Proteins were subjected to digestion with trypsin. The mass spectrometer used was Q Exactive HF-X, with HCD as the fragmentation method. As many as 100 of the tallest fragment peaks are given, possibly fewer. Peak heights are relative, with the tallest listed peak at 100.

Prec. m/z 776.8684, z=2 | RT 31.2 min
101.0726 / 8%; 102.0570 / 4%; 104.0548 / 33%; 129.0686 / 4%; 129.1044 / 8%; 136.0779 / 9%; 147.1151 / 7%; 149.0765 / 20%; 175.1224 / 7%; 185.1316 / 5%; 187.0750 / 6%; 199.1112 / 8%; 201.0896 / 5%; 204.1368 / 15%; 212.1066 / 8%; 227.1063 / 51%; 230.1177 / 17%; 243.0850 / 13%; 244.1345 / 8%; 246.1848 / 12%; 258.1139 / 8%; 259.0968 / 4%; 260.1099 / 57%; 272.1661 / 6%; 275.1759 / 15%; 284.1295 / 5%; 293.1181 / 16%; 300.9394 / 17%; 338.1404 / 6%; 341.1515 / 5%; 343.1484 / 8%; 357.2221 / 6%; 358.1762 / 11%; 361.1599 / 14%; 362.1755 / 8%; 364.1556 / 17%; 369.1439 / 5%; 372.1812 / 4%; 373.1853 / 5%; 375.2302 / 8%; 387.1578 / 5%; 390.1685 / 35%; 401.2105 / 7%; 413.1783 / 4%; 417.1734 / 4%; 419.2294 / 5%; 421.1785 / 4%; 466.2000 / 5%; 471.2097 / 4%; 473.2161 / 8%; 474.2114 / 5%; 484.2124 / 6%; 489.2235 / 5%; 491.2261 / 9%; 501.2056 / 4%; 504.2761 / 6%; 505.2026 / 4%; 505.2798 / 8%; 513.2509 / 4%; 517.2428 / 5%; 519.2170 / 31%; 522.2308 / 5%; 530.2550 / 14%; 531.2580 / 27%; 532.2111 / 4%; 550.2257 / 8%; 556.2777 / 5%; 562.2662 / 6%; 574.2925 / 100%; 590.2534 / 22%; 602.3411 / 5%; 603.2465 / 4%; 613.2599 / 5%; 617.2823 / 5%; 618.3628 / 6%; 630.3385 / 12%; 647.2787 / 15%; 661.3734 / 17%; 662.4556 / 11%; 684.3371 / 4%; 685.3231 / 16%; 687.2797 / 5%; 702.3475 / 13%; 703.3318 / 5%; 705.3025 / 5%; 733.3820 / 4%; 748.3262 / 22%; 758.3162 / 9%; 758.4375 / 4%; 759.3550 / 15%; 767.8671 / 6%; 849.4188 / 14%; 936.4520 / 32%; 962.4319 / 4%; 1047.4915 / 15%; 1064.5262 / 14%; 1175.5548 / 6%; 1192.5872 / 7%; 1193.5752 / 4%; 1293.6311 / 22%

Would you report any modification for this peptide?
Modifications to report: none.

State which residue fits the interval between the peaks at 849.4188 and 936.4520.
Gap: 87.0332 | Match: serine (S) | Residue mass: 87.0320

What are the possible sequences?
MQTQQSFQPSDAGK (very strong, 99%)

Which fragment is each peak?
y1+ = 147.12, y2+ = 204.14, y3+ = 275.18, y6+ = 574.29, y7+ = 702.35, y8+ = 849.42, y9+ = 936.45, y10+ = 1064.53, y11+ = 1192.59, y12+ = 1293.63, b2+ = 260.11, b3+ = 361.16, b4+ = 489.22, b5+ = 617.28, y1-H2O+ = 129.10, y6-H2O+ = 556.28, y7-H2O+ = 684.34, y7-NH3+ = 685.32, y10-NH3+ = 1047.49, y11-NH3+ = 1175.55, b2-NH3+ = 243.09, b3-H2O+ = 343.15, b4-H2O+ = 471.21, b6-NH3+ = 687.28, b8-NH3+ = 962.43, prec-H2O++ = 767.87, int(QTQ) = 358.18, Imm-Q = 101.07, Imm-M = 104.05